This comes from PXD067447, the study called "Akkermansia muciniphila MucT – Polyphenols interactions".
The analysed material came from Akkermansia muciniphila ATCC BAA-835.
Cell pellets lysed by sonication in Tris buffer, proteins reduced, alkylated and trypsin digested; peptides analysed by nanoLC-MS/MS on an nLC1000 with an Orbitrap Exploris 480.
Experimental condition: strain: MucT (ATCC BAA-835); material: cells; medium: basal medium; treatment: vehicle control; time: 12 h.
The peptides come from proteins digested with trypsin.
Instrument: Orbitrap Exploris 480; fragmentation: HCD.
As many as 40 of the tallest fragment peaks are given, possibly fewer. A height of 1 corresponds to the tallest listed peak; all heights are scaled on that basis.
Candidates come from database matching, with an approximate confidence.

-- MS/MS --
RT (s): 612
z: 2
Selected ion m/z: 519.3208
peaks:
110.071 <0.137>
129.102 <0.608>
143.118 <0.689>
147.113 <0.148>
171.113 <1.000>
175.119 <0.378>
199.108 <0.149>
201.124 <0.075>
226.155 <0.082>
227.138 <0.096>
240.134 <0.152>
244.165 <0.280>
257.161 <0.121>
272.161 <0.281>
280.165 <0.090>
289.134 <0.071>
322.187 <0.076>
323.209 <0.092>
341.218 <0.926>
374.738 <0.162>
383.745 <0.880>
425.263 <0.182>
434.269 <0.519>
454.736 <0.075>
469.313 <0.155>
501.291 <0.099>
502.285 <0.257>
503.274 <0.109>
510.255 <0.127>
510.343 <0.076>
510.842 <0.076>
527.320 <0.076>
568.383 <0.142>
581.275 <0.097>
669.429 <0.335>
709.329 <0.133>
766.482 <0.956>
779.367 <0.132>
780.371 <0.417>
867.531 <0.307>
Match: AVTPTVKPPK
Match confidence: very strong, 99%
PTMs: none; Theoretical neutral mass: 1036.6281 Da; Matched intensity: 75%; Bonds covered: 8 of 9; Protein match: Sulfatase (Amuc_0121, B2ULS2); Protein's organism: Akkermansia muciniphila; Precursor neutral mass: 1036.627 Da; Peptide ends: one end was not made by the enzyme; Residues whose order the peaks leave open: A1-V2
Assignments:
129.102 → y1-H2O
143.118 → a2
147.113 → y1
171.113 → b2
199.108 → int TP
201.124 → int VT
226.155 → y2-H2O
227.138 → y2-NH3
244.165 → y2
272.161 → b3
323.209 → y3-H2O
341.218 → y3
374.738 → y7-H2O++
383.745 → y7++
425.263 → y8-H2O++
434.269 → y8++
469.313 → y4
568.383 → y5
669.429 → y6
766.482 → y7
867.531 → y8